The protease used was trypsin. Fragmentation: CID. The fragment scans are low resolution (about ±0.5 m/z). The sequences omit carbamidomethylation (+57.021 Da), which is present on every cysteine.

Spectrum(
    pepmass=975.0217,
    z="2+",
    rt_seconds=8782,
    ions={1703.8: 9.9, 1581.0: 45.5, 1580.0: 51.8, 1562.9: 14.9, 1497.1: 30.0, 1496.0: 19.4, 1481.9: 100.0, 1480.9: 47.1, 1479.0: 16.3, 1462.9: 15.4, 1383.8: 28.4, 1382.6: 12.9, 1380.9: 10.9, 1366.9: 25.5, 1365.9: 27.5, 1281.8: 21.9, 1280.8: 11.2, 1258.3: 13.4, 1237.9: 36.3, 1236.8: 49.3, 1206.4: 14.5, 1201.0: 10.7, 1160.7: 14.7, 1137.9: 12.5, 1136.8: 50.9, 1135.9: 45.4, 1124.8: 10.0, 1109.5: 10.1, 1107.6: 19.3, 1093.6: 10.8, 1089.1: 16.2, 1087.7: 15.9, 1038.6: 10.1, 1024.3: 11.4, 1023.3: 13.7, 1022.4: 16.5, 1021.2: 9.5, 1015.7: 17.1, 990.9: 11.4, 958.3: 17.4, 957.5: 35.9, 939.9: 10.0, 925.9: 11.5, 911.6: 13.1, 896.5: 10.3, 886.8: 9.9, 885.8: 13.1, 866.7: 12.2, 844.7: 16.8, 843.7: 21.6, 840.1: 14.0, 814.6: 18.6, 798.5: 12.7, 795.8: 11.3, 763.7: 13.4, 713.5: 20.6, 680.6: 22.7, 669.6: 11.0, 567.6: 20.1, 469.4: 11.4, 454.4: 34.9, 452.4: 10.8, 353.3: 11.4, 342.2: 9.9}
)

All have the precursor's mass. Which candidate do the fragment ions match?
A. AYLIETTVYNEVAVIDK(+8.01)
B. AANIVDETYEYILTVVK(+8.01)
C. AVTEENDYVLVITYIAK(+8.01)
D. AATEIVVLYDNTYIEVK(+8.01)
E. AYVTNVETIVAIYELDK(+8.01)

Select B (AANIVDETYEYILTVVK(+8.01)). Matched b and y fragment ions: 3 for A, 16 for B, 2 for C, 1 for D and 2 for E.

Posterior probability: 0.99
Marked peaks: 353.3 is b4-NH3; 452.4 is b5-NH3; 454.4 is y4; 469.4 is b5; 567.6 is y5; 680.6 is y6; 713.5 is b7; 814.6 is b8; 843.7 is y7; 939.9 is y16++; 1135.9 is y9; 1236.8 is y10; 1237.9 is y10 isotope; 1365.9 is y11; 1366.9 is y11 isotope; 1462.9 is y12-H2O; 1480.9 is y12; 1496.0 is b13; 1580.0 is y13; 1581.0 is y13 isotope